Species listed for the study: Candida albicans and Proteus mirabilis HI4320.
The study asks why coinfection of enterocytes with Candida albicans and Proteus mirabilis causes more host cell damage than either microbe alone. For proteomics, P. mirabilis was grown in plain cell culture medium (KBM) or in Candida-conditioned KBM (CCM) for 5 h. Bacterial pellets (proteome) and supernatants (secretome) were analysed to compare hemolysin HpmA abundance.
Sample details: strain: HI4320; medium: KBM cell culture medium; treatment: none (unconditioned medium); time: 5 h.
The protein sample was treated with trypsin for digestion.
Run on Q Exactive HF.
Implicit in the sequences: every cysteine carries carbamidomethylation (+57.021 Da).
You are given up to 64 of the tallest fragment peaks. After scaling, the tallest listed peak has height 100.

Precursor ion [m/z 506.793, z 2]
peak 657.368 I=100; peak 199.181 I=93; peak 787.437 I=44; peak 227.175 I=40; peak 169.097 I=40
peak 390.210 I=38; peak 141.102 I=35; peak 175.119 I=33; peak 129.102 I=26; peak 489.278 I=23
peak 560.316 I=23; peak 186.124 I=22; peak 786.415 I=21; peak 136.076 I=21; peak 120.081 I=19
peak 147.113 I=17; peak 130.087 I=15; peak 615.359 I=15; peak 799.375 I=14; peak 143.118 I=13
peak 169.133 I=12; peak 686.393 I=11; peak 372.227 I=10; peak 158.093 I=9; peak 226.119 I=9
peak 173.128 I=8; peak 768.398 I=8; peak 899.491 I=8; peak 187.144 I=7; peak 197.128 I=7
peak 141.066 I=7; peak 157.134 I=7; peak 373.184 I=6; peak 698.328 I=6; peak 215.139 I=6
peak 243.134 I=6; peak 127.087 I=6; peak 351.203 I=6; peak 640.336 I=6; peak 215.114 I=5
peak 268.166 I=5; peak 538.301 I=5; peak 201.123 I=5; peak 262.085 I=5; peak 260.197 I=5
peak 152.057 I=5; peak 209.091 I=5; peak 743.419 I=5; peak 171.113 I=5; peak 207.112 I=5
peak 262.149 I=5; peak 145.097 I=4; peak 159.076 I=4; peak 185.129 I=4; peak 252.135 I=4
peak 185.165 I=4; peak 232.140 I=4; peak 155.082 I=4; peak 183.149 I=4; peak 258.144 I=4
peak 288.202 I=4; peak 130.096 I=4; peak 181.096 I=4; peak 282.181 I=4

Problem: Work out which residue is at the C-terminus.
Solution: Arginine, i.e. R.

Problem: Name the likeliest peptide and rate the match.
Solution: ILEPAVGTGR (prob. 99%)

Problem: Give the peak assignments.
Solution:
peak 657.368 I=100 [y7]; peak 199.181 I=93 [a2]; peak 787.437 I=44 [n/a]; peak 227.175 I=40 [b2]; peak 169.097 I=40 [PA internal]
peak 390.210 I=38 [y4]; peak 141.102 I=35 [PA-CO internal]; peak 175.119 I=33 [y1]; peak 129.102 I=26 [n/a]; peak 489.278 I=23 [y5]
peak 560.316 I=23 [y6]; peak 186.124 I=22 [n/a]; peak 786.415 I=21 [y8]; peak 136.076 I=21 [n/a]; peak 120.081 I=19 [n/a]
peak 147.113 I=17 [n/a]; peak 130.087 I=15 [n/a]; peak 615.359 I=15 [n/a]; peak 799.375 I=14 [n/a]; peak 143.118 I=13 [AV-CO internal]
peak 169.133 I=12 [n/a]; peak 686.393 I=11 [n/a]; peak 372.227 I=10 [n/a]; peak 158.093 I=9 [y1-NH3]; peak 226.119 I=9 [n/a]
peak 173.128 I=8 [n/a]; peak 768.398 I=8 [y8-H2O]; peak 899.491 I=8 [y9]; peak 187.144 I=7 [n/a]; peak 197.128 I=7 [n/a]
peak 141.066 I=7 [GT-H2O internal]; peak 157.134 I=7 [n/a]; peak 373.184 I=6 [y4-NH3]; peak 698.328 I=6 [n/a]; peak 215.139 I=6 [LE-CO internal]
peak 243.134 I=6 [LE internal]; peak 127.087 I=6 [n/a]; peak 351.203 I=6 [n/a]; peak 640.336 I=6 [y7-NH3]; peak 215.114 I=5 [y2-NH3]
peak 268.166 I=5 [PAV internal]; peak 538.301 I=5 [n/a]; peak 201.123 I=5 [n/a]; peak 262.085 I=5 [n/a]; peak 260.197 I=5 [n/a]
peak 152.057 I=5 [n/a]; peak 209.091 I=5 [n/a]; peak 743.419 I=5 [n/a]; peak 171.113 I=5 [AV internal]; peak 207.112 I=5 [n/a]
peak 262.149 I=5 [n/a]; peak 145.097 I=4 [n/a]; peak 159.076 I=4 [GT internal]; peak 185.129 I=4 [n/a]; peak 252.135 I=4 [n/a]
peak 185.165 I=4 [n/a]; peak 232.140 I=4 [y2]; peak 155.082 I=4 [n/a]; peak 183.149 I=4 [n/a]; peak 258.144 I=4 [VGT internal]
peak 288.202 I=4 [n/a]; peak 130.096 I=4 [n/a]; peak 181.096 I=4 [n/a]; peak 282.181 I=4 [n/a]